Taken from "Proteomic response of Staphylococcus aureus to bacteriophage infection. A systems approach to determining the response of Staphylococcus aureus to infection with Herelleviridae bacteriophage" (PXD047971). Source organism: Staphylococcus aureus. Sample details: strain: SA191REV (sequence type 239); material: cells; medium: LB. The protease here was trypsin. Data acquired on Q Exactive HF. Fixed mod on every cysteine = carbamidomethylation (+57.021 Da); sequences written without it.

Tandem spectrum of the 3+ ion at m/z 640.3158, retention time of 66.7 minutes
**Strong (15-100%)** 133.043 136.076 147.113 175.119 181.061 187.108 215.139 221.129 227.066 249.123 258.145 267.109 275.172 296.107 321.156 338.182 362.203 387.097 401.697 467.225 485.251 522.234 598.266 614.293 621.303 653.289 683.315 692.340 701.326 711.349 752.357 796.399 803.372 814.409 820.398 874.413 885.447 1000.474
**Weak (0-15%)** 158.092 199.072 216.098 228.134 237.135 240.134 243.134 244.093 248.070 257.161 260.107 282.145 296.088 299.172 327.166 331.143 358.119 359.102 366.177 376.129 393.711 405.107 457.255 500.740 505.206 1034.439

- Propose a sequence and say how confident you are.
  #1 TFVHESLADVQAVCSQK 99%

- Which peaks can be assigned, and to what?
    133.043 immonium C(cam)
  147.113 y1
  216.098 SQ internal
  221.129 a2
  228.134 VQ internal
  237.135 VH internal
  248.070 CS internal
  249.123 b2
  257.161 y2-18
  258.145 y2-17
  260.107 VC internal
  267.109 HE internal
  275.172 y2
  299.172 VQA internal
  331.143 AVC internal
  358.119 CSQ-18 internal
  362.203 y3
  366.177 VHE internal
  376.129 CSQ internal
  401.697 y7-18^2
  457.255 a4
  467.225 HESL internal
  485.251 b4
  500.740 b9^2
  505.206 y4-17
  522.234 y4
  614.293 b5
  621.303 y5
  683.315 b6-18
  692.340 y6
  701.326 b6
  796.399 b7-18
  803.372 y7-17
  814.409 b7
  820.398 y7
  885.447 b8
  1000.474 b9